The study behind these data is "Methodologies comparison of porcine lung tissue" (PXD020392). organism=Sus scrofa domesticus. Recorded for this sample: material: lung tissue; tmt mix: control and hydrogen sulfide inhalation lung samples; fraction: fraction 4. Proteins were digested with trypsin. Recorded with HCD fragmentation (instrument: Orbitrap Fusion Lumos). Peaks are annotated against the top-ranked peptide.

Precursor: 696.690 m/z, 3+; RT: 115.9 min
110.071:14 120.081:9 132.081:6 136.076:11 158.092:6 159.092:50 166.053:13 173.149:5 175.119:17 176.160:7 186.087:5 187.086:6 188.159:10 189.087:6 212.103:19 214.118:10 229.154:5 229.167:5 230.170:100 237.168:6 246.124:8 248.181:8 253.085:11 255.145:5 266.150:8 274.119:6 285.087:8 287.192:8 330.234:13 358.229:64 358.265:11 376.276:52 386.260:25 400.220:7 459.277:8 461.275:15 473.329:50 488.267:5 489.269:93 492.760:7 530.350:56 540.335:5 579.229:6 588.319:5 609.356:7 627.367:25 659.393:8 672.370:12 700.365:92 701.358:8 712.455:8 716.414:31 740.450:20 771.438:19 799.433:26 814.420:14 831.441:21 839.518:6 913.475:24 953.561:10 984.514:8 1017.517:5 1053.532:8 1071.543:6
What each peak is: [(158.092, "NA-CO internal"), (159.092, "immonium W"), (186.087, "NA internal"), (212.103, "PN internal"), (214.118, "NV internal"), (230.170, "intact tag"), (237.168, "y2²⁺"), (246.124, "SW-CO internal"), (274.119, "SW internal"), (330.234, "a1"), (358.229, "b1"), (358.265, "y1-H2O"), (376.276, "y1"), (461.275, "a2"), (473.329, "y2"), (489.269, "b2"), (530.350, "y3"), (659.393, "y4"), (672.370, "a4"), (700.365, "b4"), (716.414, "y5"), (771.438, "a5"), (799.433, "b5"), (814.420, "y6-NH3"), (831.441, "y6"), (913.475, "b6"), (984.514, "b7"), (1017.517, "y7"), (1053.532, "b8-H2O"), (1071.543, "b8")]
Suggested sequence: [TMT6plex]-QMPNVNASWDGEGPK[TMT6plex] (99%)
Elemental formula: C85[13C]8H144N22[15N]2O28S
Theoretical neutral mass: 2087.0512 Da
Bonds covered: 13 of 14
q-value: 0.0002
Order taken from the database: P3-N4